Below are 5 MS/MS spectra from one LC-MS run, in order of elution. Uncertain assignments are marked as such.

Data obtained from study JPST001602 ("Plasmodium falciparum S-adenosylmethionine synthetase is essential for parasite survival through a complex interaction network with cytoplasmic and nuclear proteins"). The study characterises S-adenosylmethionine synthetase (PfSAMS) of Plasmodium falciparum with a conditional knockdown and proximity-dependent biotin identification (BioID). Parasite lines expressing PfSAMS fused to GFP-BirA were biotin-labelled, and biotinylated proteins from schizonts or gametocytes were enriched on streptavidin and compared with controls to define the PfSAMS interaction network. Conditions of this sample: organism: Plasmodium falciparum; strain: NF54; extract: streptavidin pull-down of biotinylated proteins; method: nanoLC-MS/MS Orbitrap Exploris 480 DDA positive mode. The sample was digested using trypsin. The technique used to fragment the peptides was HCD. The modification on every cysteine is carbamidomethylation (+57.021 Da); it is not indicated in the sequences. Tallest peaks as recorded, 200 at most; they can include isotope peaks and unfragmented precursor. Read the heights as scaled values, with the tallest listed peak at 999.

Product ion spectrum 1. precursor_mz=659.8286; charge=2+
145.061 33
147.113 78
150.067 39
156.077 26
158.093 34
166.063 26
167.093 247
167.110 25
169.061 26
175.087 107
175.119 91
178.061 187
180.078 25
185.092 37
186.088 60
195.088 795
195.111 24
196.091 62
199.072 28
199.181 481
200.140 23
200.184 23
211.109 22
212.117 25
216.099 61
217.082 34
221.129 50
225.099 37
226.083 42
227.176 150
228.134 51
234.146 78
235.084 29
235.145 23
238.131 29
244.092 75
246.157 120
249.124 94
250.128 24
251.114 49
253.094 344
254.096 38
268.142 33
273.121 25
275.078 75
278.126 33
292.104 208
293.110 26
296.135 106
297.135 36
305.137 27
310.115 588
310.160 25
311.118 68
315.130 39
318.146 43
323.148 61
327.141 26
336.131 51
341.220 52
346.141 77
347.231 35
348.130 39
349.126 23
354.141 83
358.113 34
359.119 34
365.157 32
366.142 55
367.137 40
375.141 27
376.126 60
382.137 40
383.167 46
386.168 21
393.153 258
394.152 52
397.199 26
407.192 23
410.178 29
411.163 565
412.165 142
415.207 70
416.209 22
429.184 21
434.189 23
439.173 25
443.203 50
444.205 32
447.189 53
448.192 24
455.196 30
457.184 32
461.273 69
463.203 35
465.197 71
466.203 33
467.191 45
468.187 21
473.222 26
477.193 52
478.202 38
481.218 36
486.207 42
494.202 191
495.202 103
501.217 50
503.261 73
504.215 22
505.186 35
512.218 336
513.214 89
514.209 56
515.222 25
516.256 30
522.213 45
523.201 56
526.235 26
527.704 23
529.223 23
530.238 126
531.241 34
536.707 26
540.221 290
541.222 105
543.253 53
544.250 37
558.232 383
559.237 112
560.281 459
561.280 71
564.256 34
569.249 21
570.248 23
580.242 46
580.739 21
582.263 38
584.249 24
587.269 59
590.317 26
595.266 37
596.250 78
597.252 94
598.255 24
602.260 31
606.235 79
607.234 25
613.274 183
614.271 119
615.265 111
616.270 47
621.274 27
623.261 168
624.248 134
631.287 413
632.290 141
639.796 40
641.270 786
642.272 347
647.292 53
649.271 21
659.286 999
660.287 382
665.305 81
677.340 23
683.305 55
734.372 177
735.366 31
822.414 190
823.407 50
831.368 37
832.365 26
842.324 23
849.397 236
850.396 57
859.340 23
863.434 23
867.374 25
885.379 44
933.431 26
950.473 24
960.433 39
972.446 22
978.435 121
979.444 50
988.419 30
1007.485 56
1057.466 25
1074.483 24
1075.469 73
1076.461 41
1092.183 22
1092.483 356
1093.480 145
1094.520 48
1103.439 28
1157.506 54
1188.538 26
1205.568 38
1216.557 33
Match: LLNEDGSENLSK
Match probability: 99%
Mass error: +1.1 ppm
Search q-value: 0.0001
Marked peaks:
y1+: 147.113
a2+: 199.181
a2+ isotope: 200.184
b2+: 227.176
y2+: 234.146
b3+: 341.220
y3+: 347.231
y4+: 461.273
y5+: 590.317
y7+: 734.372
y8+: 849.397
y8+ isotope: 850.396
y9-H2O+: 960.433
y9+: 978.435
y9+ isotope: 979.444
y10-H2O+: 1074.483
y10+: 1092.483
y10+ isotope: 1093.480
y11-NH3+: 1188.538
y11+: 1205.568

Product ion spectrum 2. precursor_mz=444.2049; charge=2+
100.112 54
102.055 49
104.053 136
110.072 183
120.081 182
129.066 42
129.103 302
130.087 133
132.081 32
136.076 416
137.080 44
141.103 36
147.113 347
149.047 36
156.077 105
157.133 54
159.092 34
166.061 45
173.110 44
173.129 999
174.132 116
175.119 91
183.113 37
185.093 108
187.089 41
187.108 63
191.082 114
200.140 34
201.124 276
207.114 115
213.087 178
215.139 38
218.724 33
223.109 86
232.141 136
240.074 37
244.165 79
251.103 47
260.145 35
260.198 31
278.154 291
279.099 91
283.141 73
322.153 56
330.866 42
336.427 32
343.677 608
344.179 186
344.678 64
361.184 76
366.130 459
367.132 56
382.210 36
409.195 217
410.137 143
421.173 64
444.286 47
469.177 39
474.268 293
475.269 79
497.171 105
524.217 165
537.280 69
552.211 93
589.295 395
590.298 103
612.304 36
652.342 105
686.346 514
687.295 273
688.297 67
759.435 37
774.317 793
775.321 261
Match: ISYDMMK
Match probability: 99%
Mass error: +2.7 ppm
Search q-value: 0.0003
Marked peaks:
immonium M: 104.053
y1-H2O+: 129.103
y1-NH3+: 130.087
immonium Y: 136.076
immonium Y isotope: 137.080
y1+: 147.113
a2+: 173.129
a2+ isotope: 174.132
b2-H2O+: 183.113
b2+: 201.124
internal SY-CO: 223.109
internal SY: 251.103
y2-H2O+: 260.145
y2+: 278.154
internal YD: 279.099
internal SYD: 366.130
internal SYD isotope: 367.132
y3+: 409.195
internal YDM: 410.137
internal SYDM: 497.171
y4+: 524.217
y6+: 774.317
y6+ isotope: 775.321

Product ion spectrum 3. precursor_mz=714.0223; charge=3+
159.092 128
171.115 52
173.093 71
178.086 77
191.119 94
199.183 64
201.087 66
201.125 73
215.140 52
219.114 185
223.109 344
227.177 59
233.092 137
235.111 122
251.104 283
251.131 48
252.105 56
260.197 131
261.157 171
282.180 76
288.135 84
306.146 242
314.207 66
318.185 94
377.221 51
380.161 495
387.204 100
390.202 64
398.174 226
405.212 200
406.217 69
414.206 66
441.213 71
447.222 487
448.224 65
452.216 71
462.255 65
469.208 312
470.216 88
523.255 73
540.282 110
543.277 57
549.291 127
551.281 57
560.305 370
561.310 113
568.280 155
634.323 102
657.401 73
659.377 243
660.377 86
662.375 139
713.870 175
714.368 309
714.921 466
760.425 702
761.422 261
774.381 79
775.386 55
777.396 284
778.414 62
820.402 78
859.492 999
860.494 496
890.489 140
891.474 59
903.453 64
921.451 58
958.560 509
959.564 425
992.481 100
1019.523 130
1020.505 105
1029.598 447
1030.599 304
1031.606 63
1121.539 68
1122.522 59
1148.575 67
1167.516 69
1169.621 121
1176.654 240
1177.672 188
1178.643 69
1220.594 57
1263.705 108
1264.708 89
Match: KAEASFWTAEEIDLSSDLK
Match probability: 99%
Mass error: +3.7 ppm
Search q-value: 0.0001
Marked peaks:
immonium W: 159.092
y2+: 260.197
b8-H2O++: 452.216
y4+: 462.255
y5+: 549.291
b6+: 634.323
y6+: 662.375
y7+: 777.396
b7+: 820.402
y8+: 890.489
b8-H2O+: 903.453
b8+: 921.451
b9+: 992.481
y9+: 1019.523
b10+: 1121.539
y10+: 1148.575

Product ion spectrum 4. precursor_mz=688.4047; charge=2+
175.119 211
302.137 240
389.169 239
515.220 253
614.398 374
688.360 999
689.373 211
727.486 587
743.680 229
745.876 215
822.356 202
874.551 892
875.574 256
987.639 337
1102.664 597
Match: SSVDLFLLNVIR
Match probability: 99%
Mass error: +5.6 ppm
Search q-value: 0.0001
Marked peaks:
y1+: 175.119
internal SVD: 302.137
b4+: 389.169
y5+: 614.398
y6+: 727.486
y7+: 874.551
y8+: 987.639
y9+: 1102.664

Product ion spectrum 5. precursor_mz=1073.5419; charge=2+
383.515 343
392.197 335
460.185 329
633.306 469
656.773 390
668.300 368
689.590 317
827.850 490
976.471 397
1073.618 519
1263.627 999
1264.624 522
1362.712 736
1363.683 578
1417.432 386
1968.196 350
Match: VDLNENVVSSILDNIENMK
Match probability: 60%
Could also be: something else (confidence 40%)
Marked peaks:
y3+: 392.197
b6-NH3+: 668.300
y8+: 976.471
y11+: 1263.627
y11+ isotope: 1264.624
y12+: 1362.712